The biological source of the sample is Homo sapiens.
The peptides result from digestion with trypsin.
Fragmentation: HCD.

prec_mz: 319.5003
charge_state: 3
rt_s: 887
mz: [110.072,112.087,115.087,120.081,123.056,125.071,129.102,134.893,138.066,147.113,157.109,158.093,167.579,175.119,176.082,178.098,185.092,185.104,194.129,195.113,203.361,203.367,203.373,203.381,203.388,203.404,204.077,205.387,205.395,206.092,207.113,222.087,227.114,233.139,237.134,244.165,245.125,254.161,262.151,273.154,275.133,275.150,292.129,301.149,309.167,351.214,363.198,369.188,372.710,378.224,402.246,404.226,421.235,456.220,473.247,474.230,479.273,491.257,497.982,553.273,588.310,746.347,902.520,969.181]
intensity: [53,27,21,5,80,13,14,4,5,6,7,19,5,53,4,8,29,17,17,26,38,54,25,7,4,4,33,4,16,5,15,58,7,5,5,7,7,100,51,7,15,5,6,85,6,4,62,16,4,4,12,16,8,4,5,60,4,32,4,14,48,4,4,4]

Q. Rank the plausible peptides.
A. DPRPQTSR
Probability: 0.90
Other candidates: none

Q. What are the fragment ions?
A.
m/z 175.119: y1
m/z 262.151: y2
m/z 363.198: y3
m/z 491.257: y4
m/z 588.310: y5
m/z 372.710: y6 2+
m/z 421.235: y7 2+
m/z 369.188: b3
m/z 157.109: y1-H2O
m/z 158.093: y1-NH3
m/z 245.125: y2-NH3
m/z 473.247: y4-H2O
m/z 474.230: y4-NH3
m/z 185.092: a2
m/z 351.214: internal-PRP
m/z 479.273: internal-PRPQ
m/z 112.087: immonium R-NH3

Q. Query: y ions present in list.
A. y1, y2, y3, y4, y5, y6 and y7.

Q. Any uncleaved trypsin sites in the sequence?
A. Count: 0.

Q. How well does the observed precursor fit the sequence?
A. Computed m/z 319.5018, giving -4.7 ppm error.